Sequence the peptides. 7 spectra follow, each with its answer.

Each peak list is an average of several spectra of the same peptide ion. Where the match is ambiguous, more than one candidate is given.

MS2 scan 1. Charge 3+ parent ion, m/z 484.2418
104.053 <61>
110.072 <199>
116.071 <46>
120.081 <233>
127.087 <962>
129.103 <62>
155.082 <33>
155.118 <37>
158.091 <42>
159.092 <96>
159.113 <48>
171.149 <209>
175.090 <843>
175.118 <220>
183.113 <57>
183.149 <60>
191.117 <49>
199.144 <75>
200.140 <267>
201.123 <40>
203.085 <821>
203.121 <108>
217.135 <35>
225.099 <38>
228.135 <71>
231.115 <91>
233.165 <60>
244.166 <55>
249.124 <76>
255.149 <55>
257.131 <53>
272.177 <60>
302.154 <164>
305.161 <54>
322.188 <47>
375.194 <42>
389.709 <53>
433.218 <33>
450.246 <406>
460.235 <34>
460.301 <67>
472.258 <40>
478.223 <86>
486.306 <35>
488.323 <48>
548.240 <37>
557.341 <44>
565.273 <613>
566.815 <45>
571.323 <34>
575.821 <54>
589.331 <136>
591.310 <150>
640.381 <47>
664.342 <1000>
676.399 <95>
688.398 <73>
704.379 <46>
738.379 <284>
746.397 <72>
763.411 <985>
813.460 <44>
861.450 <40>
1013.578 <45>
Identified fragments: y1 +R at 175.118 | y2 +F at 322.188 | y3 +Q at 450.246 | y4 +D at 565.273 | y5 +V at 664.342 | y6 +V at 763.411 | y1-NH3 at 158.091 | y2-NH3 at 305.161 | y3-NH3 at 433.218 | AMV internal at 302.154 | M immonium at 104.053 | F immonium at 120.081
Peptide call: EAERAMVVDQFR
Estimated probability: 0.99
Modifications: none; Formula: C61H99N19O20S; Monoisotopic mass: 1449.7034 Da

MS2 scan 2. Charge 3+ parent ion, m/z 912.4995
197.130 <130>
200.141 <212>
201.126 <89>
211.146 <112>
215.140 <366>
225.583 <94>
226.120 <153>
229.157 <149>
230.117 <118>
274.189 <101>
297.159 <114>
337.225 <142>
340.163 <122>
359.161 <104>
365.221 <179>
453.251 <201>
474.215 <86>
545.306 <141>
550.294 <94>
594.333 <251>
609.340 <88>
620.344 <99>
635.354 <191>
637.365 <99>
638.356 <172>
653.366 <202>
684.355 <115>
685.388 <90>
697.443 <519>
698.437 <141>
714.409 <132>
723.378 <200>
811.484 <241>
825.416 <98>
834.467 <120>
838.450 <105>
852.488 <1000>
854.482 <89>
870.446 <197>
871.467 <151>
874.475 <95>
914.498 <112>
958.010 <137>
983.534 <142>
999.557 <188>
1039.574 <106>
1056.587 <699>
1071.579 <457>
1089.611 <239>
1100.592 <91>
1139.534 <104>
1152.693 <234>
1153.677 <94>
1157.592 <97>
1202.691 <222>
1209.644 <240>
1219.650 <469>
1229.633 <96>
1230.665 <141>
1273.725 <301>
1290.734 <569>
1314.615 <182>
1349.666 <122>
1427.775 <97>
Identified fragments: y2 +VR at 274.189 | y6 at 697.443 | y7 +N at 811.484 | y9 +ST at 999.557 | y10 +G at 1056.587 | y11 +Y at 1219.650 | b11 at 1089.611 | b11++ at 545.306 | b12 +L at 1202.691 | b13 +A at 1273.725 | b13++ at 637.365 | y10-NH3 at 1039.574 | y13-NH3++ at 723.378 | b11-H2O at 1071.579 | b14-H2O at 1427.775 | b14-H2O++ at 714.409 | y6 isotope at 698.437
Peptide call: AVLEVAGVHNVLAK[Carboxy]AYGSTNPINVVR
Estimated probability: 0.90
Modifications: carboxylation on K14; Formula: C121H199N35O37; Monoisotopic mass: 2734.4766 Da

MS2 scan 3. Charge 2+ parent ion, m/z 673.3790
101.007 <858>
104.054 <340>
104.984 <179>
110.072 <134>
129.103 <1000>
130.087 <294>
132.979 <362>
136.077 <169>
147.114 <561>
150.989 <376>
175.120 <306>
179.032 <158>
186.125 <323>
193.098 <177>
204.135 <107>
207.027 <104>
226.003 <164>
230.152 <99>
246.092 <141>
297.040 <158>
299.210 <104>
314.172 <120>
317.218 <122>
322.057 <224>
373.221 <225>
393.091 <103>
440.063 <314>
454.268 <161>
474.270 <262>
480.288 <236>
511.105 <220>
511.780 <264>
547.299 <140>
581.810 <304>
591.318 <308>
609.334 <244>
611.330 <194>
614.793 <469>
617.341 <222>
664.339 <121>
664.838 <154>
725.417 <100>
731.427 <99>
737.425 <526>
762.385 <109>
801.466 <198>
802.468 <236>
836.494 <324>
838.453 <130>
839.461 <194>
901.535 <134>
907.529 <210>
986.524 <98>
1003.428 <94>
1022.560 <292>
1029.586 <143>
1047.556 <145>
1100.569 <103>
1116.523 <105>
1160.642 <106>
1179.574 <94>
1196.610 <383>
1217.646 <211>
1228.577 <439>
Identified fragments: y1 +K at 147.114 | y2 +G at 204.135 | y3 +I at 317.218 | y8 at 762.385 | y11 +TAI at 1047.556 | y12 +I at 1160.642 | b2 +GK at 186.125 | b3 +I at 299.210 | y1-H2O at 129.103 | y1-NH3 at 130.087 | b5-NH3 at 454.268 | M immonium at 104.054
Peptide call: GKITAIM[Oxidation]GPSGIGK
Estimated probability: 0.98
Modifications: oxidation on M7; Formula: C58H104N16O18S; Monoisotopic mass: 1344.7435 Da

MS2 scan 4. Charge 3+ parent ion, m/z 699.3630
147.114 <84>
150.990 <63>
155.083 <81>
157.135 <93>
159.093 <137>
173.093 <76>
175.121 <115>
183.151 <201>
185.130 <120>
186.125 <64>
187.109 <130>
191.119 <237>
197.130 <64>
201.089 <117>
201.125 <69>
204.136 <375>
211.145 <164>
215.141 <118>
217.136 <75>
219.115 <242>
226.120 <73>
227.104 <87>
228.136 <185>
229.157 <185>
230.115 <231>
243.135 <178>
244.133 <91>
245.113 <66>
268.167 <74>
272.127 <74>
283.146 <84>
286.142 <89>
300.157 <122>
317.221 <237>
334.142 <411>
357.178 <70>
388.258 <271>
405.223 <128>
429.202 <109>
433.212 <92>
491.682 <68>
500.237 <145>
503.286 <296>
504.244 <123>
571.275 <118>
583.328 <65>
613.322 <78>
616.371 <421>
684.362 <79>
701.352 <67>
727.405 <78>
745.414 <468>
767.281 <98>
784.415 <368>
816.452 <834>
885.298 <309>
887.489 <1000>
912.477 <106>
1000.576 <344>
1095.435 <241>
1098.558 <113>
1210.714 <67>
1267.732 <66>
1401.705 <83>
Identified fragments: y1 +R at 175.121 | y6 at 784.415 | y7 +Q at 912.477 | y8 +W at 1098.558 | b3 +GGL at 228.136 | W immonium at 159.093
Peptide call: GGLMQGLIDLWQPLFHDR
Estimated probability: 0.90
Modifications: none; Formula: C96H146N26O25S; Monoisotopic mass: 2095.0673 Da

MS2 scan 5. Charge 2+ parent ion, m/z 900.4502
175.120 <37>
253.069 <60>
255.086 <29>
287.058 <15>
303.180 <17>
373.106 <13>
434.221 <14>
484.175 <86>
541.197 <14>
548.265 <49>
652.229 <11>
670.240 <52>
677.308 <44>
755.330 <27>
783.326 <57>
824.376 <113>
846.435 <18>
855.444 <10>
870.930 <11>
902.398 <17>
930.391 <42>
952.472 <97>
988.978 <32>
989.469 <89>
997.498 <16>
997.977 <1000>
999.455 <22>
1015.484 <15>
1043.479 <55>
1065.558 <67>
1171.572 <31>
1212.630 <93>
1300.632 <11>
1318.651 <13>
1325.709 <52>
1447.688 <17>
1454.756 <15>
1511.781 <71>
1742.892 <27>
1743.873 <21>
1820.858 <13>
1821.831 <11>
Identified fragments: y1 +R at 175.120 | y2 +Q at 303.180 | y3 +M at 434.221 | y4 +N at 548.265 | y5 +E at 677.308 | y6 +F at 824.376 | y7 +K at 952.472 | y8 +L at 1065.558 | y9 +F at 1212.630 | y10 +I at 1325.709 | y11 +E at 1454.756 | y12 +G at 1511.781
Peptide call: C[Carbamidomethyl]KGEIFLKFENMQR
Estimated probability: 0.99
Modifications: carbamidomethylation on C1; Formula: C79H126N22O22S2; Monoisotopic mass: 1798.8858 Da

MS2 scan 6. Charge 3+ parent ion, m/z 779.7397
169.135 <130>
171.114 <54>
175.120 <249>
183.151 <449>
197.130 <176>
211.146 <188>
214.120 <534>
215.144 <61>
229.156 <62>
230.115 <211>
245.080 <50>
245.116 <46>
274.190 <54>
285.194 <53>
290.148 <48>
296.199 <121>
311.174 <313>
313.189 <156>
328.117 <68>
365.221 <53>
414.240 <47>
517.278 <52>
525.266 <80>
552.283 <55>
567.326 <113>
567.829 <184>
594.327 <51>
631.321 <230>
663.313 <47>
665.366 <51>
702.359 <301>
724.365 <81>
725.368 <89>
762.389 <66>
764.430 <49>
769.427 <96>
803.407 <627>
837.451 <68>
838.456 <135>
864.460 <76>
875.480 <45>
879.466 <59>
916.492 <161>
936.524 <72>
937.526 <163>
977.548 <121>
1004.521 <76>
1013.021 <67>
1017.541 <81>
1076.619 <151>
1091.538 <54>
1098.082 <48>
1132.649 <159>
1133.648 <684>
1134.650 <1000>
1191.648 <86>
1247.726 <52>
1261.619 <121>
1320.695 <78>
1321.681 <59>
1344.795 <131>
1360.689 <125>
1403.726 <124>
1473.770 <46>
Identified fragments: y1 +R at 175.120 | y2 +D at 290.148 | y4 +NL at 517.278 | y5 +N at 631.321 | y6 +A at 702.359 | y7 +T at 803.407 | y8 +L at 916.492 | y9 +T at 1017.541 | y11 +DE at 1261.619 | y12 +V at 1360.689 | y13 +I at 1473.770 | y18++ at 1013.021 | y20++ +AV at 1098.082 | b2 +[Carbamyl]-VA at 214.120 | b3 +V at 313.189 | b4 +T at 414.240 | b8 at 864.460 | b9 +I at 977.548 | b10 +V at 1076.619 | b11 +D at 1191.648 | b12 +E at 1320.695 | y18-NH3++ at 1004.521 | b5-H2O at 525.266 | b13-H2O at 1403.726 | a3 at 285.194 | AV internal at 171.114 | TL-H2O internal at 197.130 | TL internal at 215.144 | DE internal at 245.080 | b12 isotope at 1321.681
Peptide call: [Carbamyl]-VAVTELAHIVDETLTANNLDR
Estimated probability: 0.99
Modifications: carbamylation on the N-terminus; Formula: C99H165N29O36; Monoisotopic mass: 2336.1972 Da

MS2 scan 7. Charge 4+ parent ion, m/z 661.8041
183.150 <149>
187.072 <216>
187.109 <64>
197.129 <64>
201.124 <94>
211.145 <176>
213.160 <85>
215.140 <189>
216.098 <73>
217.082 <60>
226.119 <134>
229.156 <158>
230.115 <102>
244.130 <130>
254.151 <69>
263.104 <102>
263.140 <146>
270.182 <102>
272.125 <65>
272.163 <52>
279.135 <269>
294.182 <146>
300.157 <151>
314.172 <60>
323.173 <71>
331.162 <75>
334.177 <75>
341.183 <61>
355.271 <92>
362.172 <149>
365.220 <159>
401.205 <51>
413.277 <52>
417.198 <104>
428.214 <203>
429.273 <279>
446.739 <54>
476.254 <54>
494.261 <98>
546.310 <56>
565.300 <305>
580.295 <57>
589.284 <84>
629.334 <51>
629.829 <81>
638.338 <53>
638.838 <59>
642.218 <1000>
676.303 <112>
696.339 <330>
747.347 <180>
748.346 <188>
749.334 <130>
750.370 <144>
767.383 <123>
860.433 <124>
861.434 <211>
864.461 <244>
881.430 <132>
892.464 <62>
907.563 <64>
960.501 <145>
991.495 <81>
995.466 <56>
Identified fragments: y2 +FK at 294.182 | y3 +A at 365.220 | y4 +E at 494.261 | y5 +A at 565.300 | y6 +M at 696.339 | y7 +A at 767.383 | y8 +N at 881.430 | y9 +N at 995.466 | b2 +DA at 187.072 | b3 +I at 300.157 | y4-H2O at 476.254 | a3 at 272.163 | AEA internal at 272.125
Peptide call: DAIATVNKQEDANF[Nitro]SNNAMAEAFK
Estimated probability: 0.90
Modifications: nitration on F14; Formula: C110H170N32O42S; Monoisotopic mass: 2643.1871 Da

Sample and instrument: Taxon: Escherichia coli. Acquired with HCD fragmentation.